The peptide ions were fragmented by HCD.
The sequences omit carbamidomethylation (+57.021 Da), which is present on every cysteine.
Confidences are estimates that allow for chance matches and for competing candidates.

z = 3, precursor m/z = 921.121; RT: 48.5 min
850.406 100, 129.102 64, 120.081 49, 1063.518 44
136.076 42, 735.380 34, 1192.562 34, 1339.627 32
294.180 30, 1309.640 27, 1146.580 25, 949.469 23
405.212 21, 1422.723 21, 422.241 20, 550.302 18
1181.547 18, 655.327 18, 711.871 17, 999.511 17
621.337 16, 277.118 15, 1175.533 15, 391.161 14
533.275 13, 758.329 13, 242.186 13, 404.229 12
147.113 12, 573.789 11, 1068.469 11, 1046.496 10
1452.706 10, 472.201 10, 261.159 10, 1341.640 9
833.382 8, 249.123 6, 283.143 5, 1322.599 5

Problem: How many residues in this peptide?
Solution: A total of 24 residues.

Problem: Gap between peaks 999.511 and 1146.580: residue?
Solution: For a gap of 147.069, the match is phenylalanine (F), with residue mass 147.068.

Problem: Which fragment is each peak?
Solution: 147.113 y1+; 294.180 y2+; 422.241 y3+; 550.302 y4+; 621.337 y5+; 735.380 y6+; 850.406 y7+; 949.469 y8+; 1063.518 y9+; 1192.562 y10+; 1339.627 y11+; 1452.706 y12+; 242.186 b2+; 999.511 b10+; 1146.580 b11+; 573.789 b11++; 1309.640 b12+; 655.327 b12++; 1422.723 b13+; 711.871 b13++; 129.102 y1-H2O+; 404.229 y3-H2O+; 405.212 y3-NH3+; 533.275 y4-NH3+; 833.382 y7-NH3+; 1046.496 y9-NH3+; 1175.533 y10-NH3+; 1322.599 y11-NH3+; 249.123 internal-FE-CO; 261.159 internal-LF; 277.118 internal-FE; 391.161 internal-FEN; 472.201 internal-PSTGE; 120.081 immonium F; 136.076 immonium Y

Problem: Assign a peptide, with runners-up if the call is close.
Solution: KLPSTGEGTQFYLFENVDNAQQFK, 0.99

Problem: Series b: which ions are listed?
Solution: b2, b10, b11, b12 and b13.

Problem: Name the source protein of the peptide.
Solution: Heme oxygenase 2 (HMOX2, P30519), residues 176 to 199.

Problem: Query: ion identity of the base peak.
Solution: That peak, m/z 850.406, is y7+: the last 7 residues (DNAQQFK), charge 1+.

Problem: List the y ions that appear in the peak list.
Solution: y1, y2, y3, y4, y5, y6, y7, y8, y9, y10, y11 and y12.